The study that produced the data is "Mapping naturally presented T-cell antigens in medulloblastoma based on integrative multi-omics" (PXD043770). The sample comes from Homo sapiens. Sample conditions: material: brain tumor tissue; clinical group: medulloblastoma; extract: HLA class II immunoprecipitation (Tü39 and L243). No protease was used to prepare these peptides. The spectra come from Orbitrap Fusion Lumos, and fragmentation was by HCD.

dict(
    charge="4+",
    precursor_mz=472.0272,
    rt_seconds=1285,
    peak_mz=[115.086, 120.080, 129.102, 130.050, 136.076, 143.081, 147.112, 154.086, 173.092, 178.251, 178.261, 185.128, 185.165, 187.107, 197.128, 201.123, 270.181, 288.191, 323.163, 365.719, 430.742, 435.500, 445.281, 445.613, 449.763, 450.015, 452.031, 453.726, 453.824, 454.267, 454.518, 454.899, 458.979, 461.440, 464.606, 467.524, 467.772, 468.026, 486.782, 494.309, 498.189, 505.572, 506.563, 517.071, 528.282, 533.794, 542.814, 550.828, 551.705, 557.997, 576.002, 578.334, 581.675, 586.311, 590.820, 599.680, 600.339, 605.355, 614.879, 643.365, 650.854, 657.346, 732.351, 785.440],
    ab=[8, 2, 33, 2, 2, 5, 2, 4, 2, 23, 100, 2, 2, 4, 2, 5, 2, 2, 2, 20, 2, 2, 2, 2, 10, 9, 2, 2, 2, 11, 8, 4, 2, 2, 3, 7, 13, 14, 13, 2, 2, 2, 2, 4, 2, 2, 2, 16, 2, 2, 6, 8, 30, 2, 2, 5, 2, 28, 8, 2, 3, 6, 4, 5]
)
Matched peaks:
365.719	y6++
486.782	y8++
550.828	y9++
614.879	y10++
581.675	y14+++
605.355	y15+++
454.267	y15++++
143.081	b2+
586.311	b5+
657.346	b6+
785.440	b7+
578.334	b10++
201.123	y2-NH3+
115.086	a2+
467.524	prec-H2O++++
467.772	prec-NH3++++
454.518	y15++++ iso1
468.026	prec-NH3++++ iso1
Candidate: AATRWAKKIEARERKA [strong]
Modifications: none | Chemical formula: C82H141N29O22 | Theoretical neutral mass: 1884.0806 Da | Precursor mass error: -0.5 ppm | Intensity explained: 43% | Source protein: Large ribosomal subunit protein eL14 (RPL14, P50914) | Location: 87-102 | Stretches of unproven order: T3-W5, I9-E10, A11-A16